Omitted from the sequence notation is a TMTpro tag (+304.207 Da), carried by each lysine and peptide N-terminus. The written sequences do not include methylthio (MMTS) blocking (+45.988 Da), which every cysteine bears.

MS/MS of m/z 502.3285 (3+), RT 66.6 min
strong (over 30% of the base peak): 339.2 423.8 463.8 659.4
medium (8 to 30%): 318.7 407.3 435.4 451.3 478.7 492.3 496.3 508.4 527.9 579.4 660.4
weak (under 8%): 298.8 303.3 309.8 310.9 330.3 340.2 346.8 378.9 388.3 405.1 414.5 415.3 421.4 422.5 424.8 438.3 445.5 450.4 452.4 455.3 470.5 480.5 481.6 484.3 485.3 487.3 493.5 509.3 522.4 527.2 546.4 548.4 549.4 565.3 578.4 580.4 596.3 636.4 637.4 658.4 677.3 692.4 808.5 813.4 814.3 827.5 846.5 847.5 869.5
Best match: QIIPLQGK
Posterior probability: 98%
PTMs: only the fixed ones | Chemical formula: C57[13C]14H123N13[15N]4O17 | Calculated monoisotopic mass: 1503.9634 Da | Mass error: +0.2 ppm | Backbone bonds with an ion: 6 of 7 | Protein's organism: Homo sapiens | Order not shown by the fragments: Q1-I2
Ions assigned:
- y5^2, 423.8
- b3, 659.4
- b7^2, 527.9
- y2, 508.4
- y1, 451.3
- b3 isotope, 660.4
- p-H2O^3, 496.3
- y3^2, 318.7
- b5^2, 435.4
- y3, 636.4
- b2, 546.4
- y2 isotope, 509.3
- y1 isotope, 452.4
- b5, 869.5
- y5, 846.5
- b4^2, 378.9
- y3 isotope, 637.4
- y6^2, 480.5
- y5 isotope, 847.5

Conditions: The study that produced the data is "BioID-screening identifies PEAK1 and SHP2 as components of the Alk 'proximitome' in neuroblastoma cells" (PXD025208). Organism: Homo sapiens. Sample conditions: strain: neuroblastoma cell line expressing inducible ALK-BirA*; material: cells; extract: streptavidin pull-down of biotinylated proteins. The peptides result from digestion with trypsin. How were the spectra acquired? On Orbitrap Fusion Lumos, using CID. Low-resolution MS/MS; allow 0.5 m/z on fragment masses.